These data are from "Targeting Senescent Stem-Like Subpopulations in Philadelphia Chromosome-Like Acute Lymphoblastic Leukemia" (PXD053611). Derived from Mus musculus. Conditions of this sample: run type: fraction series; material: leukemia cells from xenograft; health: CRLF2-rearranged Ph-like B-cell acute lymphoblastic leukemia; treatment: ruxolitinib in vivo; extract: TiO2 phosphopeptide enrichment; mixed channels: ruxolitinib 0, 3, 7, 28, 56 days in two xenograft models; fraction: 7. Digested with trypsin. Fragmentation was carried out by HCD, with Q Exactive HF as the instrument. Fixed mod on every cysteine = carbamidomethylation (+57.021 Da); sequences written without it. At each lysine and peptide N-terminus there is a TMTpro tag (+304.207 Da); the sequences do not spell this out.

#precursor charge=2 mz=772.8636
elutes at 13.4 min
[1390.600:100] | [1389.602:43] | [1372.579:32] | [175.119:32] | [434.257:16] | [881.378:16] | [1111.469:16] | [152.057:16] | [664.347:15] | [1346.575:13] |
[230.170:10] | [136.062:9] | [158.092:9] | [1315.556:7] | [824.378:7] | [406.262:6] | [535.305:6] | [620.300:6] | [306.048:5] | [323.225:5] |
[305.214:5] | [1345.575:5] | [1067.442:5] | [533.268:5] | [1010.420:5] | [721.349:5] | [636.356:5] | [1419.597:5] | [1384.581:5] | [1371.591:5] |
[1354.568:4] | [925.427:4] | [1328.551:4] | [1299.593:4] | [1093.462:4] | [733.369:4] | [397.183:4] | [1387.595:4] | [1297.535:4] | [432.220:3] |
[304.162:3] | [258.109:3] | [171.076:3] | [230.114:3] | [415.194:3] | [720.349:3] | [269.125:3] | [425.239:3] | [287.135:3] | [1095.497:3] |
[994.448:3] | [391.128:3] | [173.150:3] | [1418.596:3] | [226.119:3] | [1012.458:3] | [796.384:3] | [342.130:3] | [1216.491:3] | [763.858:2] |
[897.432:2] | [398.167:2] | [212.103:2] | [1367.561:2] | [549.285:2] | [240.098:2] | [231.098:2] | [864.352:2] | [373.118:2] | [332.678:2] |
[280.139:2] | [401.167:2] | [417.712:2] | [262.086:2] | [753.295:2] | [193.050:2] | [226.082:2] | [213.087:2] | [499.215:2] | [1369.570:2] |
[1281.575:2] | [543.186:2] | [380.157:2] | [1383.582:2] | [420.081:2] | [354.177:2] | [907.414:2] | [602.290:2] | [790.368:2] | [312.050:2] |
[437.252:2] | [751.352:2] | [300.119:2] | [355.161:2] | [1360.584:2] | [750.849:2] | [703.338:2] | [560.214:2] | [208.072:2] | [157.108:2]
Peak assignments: 175.119 (y1 +R), 304.162 (y2 +E), 432.220 (y3 +Q), 533.268 (y4 +T), 620.300 (y5 +S), 721.349 (y6 +T), 881.378 (y7 +C), 1010.420 (y8 +E), 1111.469 (y9 +T), 434.257 (b1 +E), 535.305 (b2 +T), 664.347 (b3 +E), 824.378 (b4 +C), 925.427 (b5 +T), 1012.458 (b6 +S), 157.108 (y1-H2O), 158.092 (y1-NH3), 287.135 (y2-NH3), 415.194 (y3-NH3), 602.290 (y5-H2O), 703.338 (y6-H2O), 864.352 (y7-NH3), 1093.462 (y9-H2O), 907.414 (b5-H2O), 994.448 (b6-H2O), 1095.497 (b7-H2O), 406.262 (a1), 636.356 (a3), 796.384 (a4), 897.432 (a5), 763.858 (p-H2O(2+)), 373.118 (int. TEC-H2O), 391.128 (int. TEC), 305.214 (cleaved tag)
Interpretation: ETECTSTQER
Estimated probability: 99%
Other candidates: none
Modifications: only the fixed ones
Elemental formula: C54[13C]7H102N16[15N]2O26S
From protein: Neutrophilic granule protein (Ngp, O08692)
Protein positions: 73-82
Taxon: Mus musculus
Precursor neutral mass: 1543.713 Da